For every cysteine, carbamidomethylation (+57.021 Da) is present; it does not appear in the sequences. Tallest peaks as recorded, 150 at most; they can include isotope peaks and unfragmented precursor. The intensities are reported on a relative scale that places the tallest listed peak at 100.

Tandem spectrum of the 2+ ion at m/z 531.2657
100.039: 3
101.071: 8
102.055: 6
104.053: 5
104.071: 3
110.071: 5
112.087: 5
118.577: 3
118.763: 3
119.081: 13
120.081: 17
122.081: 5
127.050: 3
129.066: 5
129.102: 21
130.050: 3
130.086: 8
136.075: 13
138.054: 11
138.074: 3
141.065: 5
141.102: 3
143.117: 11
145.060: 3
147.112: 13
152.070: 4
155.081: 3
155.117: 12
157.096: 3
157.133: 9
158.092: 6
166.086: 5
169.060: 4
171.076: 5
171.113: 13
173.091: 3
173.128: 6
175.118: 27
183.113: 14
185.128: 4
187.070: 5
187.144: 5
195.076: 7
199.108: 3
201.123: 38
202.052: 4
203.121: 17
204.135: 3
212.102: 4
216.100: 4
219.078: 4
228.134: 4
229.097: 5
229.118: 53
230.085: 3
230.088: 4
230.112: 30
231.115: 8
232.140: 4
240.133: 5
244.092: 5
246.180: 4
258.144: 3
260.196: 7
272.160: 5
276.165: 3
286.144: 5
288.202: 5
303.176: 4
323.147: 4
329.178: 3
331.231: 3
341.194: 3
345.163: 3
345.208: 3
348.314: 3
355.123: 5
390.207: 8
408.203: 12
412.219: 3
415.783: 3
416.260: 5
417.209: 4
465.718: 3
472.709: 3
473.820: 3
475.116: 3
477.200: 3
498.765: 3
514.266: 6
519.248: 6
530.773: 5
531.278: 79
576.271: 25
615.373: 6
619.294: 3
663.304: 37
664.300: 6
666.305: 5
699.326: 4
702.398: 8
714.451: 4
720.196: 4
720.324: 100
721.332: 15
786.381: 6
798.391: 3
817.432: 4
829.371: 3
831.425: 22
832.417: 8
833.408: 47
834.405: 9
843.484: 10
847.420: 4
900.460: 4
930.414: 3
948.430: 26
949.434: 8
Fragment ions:
175.118	y1
276.165	y2
390.207	y3
519.248	y4
576.271	y5
663.304	y6
720.324	y7
833.408	y8
417.209	y8^2+
948.430	y9
229.118	b2
158.092	y1-17
323.147	y6-18^2+
408.203	y8-18^2+
930.414	y9-18
465.718	y9-18^2+
201.123	a2
127.050	int GS-18
143.117	int LG-28
145.060	int GS
169.060	int GE-18
171.113	int LG
187.070	int GE
240.133	int LGS-18
244.092	int EN
258.144	int LGS
102.055	immonium E
112.087	immonium R-17
721.332	y7 isotope
834.405	y8 isotope
949.434	y9 isotope
Best match: LDLGSGENTR [very strong]
PTMs: none; Calculated monoisotopic mass: 1060.5149 Da; Cleavages seen: 9 of 9; Protein match: Glycosyltransferase (AXG93_3415s1090, A0A176WEN8)

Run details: The analysed material came from Marchantia polymorpha. Proteins were digested with trypsin. For these measurements the instrument was Q Exactive Plus and fragmentation was done by HCD.